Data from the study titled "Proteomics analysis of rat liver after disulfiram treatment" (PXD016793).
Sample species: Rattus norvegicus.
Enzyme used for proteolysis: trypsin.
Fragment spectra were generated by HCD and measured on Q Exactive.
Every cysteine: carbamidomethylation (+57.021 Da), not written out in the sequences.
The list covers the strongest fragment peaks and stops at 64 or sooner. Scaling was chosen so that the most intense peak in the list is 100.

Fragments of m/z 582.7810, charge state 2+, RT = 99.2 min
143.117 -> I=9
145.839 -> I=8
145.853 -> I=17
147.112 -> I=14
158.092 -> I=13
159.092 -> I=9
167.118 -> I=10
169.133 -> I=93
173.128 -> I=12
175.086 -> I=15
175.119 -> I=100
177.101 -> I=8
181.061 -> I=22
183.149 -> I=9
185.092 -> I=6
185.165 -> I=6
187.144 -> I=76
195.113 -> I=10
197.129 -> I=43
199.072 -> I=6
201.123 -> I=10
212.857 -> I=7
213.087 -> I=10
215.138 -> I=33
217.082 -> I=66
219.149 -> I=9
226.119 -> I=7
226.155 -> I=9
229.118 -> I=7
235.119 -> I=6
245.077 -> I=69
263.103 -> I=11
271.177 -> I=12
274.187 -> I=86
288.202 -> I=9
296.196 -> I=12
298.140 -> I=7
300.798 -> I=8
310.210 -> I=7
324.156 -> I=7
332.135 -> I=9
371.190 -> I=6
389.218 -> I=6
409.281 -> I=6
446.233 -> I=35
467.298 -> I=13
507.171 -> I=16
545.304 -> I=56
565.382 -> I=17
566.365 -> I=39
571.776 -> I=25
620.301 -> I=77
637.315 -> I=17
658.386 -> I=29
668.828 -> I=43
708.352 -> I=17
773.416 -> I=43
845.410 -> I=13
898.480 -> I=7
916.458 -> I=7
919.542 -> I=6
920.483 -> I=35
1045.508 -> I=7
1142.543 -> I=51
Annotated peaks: 158.092 y1-17, 175.119 y1, 217.082 a2, 245.077 b2, 274.187 y2, 371.190 int(VGDV), 389.218 y3, 446.233 y4, 507.171 b4, 545.304 y5, 658.386 y6, 773.416 y7, 920.483 y8
Peptide matches: {"DEFDIVGDVR": "confident"}
Formula: C50H77N13O19; Error: +1.4 ppm; Cleavages seen: 8 of 9; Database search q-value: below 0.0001; Taxon: Rattus norvegicus; Neutral mass: 1163.547 Da; Residues the ladder does not order: D1-E2
Looks chimeric with: TLPVPPPEAHASMMLR (3+), giving 215.138 b2, 288.202 y2, 637.315 y5, 708.352 y6, 845.410 y7, 1142.543 y10